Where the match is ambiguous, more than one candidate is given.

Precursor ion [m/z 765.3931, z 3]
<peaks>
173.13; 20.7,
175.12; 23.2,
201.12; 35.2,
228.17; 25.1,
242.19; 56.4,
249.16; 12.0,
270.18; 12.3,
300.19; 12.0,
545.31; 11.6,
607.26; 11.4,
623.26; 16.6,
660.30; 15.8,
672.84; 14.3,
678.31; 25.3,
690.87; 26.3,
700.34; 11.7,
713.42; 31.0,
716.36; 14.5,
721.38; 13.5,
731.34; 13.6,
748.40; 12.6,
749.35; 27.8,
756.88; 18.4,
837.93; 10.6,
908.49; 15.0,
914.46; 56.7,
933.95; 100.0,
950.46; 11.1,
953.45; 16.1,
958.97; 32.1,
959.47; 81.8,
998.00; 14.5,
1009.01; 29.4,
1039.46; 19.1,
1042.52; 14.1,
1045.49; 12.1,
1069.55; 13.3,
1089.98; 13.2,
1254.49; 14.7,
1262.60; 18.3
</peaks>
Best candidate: SIVKPGAEIHGYQPTPSDIER
Match probability: 90%
PTMs: none
Molecular formula: C101H160N28O33
Monoisotopic mass: 2293.1703 Da
Mass error: -5.6 ppm
Matched intensity: 43%
Peak annotations: a2 173.13; y1 175.12; b2 201.12; int VK 228.17; b3 300.19; b11 2+ 545.31; b13 2+ 690.87; y12 2+ 700.34; y6 716.36; y13 2+ 756.88; y8 914.46; y17 2+ 933.95; y18 2+ 998.00; y9 1042.52; y11 1262.60

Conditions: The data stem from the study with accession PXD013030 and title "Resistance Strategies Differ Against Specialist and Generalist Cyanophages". Recorded for this sample: organism: Synechococcus; treatment: cyanophage infection. Proteins were cut into peptides with trypsin. For these measurements the instrument was Q Exactive and fragmentation was done by HCD.